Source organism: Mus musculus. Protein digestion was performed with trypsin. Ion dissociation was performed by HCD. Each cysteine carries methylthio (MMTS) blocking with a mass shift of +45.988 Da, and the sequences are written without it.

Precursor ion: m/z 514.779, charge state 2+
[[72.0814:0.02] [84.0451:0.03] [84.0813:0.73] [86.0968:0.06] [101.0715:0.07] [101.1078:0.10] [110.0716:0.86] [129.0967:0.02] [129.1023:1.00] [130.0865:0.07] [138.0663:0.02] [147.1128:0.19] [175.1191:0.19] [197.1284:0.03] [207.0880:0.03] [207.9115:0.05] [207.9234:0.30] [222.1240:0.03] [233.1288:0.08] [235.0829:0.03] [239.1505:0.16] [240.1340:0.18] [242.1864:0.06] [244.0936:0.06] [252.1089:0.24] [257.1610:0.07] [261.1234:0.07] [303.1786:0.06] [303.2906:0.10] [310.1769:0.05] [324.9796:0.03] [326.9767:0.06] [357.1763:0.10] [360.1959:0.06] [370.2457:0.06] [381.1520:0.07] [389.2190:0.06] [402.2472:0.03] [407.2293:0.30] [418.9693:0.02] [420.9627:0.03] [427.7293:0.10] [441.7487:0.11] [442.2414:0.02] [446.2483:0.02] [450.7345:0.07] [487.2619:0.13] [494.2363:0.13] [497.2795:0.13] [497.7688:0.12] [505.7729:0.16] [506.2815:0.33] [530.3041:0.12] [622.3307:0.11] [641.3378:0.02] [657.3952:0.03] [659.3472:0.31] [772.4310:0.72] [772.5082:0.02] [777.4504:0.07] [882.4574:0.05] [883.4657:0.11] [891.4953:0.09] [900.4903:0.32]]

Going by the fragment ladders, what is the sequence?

Precursor m/z 514.779, charge 2+, neutral mass 1027.543 Da.

y series | from C-terminus | start H2O + H+ (19.018):
y1 147.1128: +128.0950 = K
y2 310.1769: +163.0641 = Y
y3 407.2293: +97.0524 = P
y(n) 777.4504: +370.2211 = a gap of unknown composition
y(n) 891.4953: +114.0449 = N
End of the y ladder to MH+: 137.06 = H

b series read N-terminus first; origin at a proton (1.007):
b2 252.1089: +251.1016 = maybe H + N; order not shown
b3 381.1520: +129.0431 = E
b4 494.2363: +113.0843 = L/I
b5 622.3307: +128.0944 = K
From the final b ion to the full peptide (MH+, water subtracted): 388.21 = a gap of unknown composition

The peptide assignment is HNELKPYK, for which the calculated mass is 1027.545 Da. These steps cannot tell L from I.

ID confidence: very high
Assignments:
ion	m/z
y1	147.1128
y2	310.1769
y3	407.2293
y6	777.4504
y7	891.4953
y7^2	446.2483
b2	252.1089
b3	381.1520
b4	494.2363
b5	622.3307
b6^2	360.1959
y1-H2O	129.1023
y1-NH3	130.0865
y3-H2O	389.2190
b2-NH3	235.0829
precursor-H2O^2	505.7729
internal-NEL	357.1763
imm(E-H2O)	84.0451
imm(K-NH3)	84.0813
imm(L/I)	86.0968
imm(K)	101.1078
imm(H)	110.0716
Probable second peptide in the scan: KQIEQVQR (2+), giving y1 175.1191, b2 257.1610, y2 303.1786, b3 370.2457, y3 402.2472, y4 530.3041, y5 659.3472, y6 772.4310, y7 900.4903